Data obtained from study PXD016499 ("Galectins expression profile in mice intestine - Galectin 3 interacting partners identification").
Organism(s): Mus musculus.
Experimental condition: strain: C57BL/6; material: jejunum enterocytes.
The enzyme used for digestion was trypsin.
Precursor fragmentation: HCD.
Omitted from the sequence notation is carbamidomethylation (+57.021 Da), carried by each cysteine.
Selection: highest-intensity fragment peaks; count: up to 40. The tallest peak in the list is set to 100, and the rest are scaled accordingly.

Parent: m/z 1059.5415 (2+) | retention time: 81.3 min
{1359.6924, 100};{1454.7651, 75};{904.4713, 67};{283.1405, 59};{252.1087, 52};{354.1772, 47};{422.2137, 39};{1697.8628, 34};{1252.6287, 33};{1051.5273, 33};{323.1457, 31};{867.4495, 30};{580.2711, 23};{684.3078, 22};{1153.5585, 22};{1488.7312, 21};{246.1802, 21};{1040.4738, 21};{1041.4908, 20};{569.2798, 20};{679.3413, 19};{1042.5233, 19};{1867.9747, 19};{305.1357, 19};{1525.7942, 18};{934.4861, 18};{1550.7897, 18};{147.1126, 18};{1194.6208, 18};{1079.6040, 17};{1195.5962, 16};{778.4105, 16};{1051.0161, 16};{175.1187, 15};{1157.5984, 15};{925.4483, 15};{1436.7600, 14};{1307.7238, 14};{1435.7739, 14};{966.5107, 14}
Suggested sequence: FYPGQAPSLAENFAEHVLK (confidence 0.90)
Formula: C99H144N24O28 | Monoisotopic mass: 2117.0582 Da | Cleavages seen: 5 of 18 | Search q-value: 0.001 | Protein: Mitochondrial chaperone BCS1 (Bcs1l, Q9CZP5) | Protein's organism: Mus musculus | Order not shown by the fragments: F1-Y2, P3-Q5, P7-L9, A10-L18
Matched peaks:
147.1126  y1+
1157.5984  y10+
1454.7651  y13+
1525.7942  y14+
904.4713  y17++
1436.7600  y13-H2O+
283.1405  a2+
1051.0161  precursor-NH3++
354.1772  internal-PGQA
Probably co-isolated: GM(ox)SLNLEPDNVGVVVFGNDK (2+, m/z 1060.52): y5+ 580.2711, y6+ 679.3413, y7+ 778.4105, y13+ 1359.6924, y14+ 1488.7312